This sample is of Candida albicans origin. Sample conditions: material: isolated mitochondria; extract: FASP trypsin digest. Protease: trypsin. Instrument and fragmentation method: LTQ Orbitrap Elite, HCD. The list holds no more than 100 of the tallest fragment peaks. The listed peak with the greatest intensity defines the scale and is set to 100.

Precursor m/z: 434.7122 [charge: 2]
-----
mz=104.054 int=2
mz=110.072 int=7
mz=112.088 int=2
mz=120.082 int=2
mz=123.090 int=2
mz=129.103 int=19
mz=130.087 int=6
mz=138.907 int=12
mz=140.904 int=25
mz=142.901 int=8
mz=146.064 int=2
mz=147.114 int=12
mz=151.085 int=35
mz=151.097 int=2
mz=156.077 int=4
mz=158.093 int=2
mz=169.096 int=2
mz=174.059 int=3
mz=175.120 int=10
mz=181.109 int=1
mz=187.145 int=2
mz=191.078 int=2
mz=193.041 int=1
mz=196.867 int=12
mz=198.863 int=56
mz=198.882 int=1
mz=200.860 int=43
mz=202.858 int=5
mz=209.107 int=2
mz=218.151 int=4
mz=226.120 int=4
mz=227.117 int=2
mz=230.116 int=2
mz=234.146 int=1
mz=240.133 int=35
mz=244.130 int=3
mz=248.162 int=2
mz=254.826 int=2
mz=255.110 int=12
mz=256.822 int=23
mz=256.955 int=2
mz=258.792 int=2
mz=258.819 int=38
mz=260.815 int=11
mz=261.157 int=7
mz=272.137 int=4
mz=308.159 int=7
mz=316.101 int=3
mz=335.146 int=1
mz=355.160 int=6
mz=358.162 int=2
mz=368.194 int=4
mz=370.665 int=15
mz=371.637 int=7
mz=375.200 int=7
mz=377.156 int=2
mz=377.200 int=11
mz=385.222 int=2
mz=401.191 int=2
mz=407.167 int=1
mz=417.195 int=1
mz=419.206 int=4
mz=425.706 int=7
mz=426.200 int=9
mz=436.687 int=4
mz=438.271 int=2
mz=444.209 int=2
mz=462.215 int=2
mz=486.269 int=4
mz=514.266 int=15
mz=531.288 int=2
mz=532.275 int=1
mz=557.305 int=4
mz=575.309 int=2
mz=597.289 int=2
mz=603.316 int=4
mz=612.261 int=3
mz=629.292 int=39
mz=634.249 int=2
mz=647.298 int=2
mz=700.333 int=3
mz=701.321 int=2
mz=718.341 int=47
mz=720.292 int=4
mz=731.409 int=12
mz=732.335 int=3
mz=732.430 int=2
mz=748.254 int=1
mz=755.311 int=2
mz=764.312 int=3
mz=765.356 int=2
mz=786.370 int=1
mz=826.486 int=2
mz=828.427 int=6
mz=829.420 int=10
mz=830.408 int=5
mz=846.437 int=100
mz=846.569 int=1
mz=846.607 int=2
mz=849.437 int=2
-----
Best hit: not identified
Precursor neutral mass: 867.410 Da